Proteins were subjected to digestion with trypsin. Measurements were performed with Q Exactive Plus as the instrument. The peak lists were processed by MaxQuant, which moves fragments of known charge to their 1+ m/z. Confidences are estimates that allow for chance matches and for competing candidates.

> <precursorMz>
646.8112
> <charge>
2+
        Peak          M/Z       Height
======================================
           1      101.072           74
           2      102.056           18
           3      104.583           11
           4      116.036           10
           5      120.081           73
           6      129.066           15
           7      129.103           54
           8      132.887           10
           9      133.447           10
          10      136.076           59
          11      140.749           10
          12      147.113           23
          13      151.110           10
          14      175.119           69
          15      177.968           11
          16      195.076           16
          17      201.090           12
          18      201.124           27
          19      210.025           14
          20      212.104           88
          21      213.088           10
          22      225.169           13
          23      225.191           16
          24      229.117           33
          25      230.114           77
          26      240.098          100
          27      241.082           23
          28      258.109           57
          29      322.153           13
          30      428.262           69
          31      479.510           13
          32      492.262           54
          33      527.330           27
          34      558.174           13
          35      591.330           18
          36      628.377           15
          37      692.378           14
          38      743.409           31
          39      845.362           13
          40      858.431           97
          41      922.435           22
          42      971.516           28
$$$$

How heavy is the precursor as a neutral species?
(m/z − 1.00728) × 2 = 1291.608 Da.

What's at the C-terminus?
Arginine, R.

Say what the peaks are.
101.072,a1
102.056,immonium E
175.119,y1
230.114,a2
240.098,b2-H2O
241.082,b2-NH3
258.109,b2
322.153,y2
428.262,y4-CH4SO
492.262,y4
527.330,y5-CH4SO
591.330,y5
628.377,y6-CH4SO
692.378,y6
743.409,y7-CH4SO
858.431,y8-CH4SO
922.435,y8
971.516,y9-CH4SO

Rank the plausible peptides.
#1 QEIDDTVGIM(+15.99)R | 0.99

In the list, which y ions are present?
y1, y2, y4, y5, y6 and y8.

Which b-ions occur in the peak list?
b2.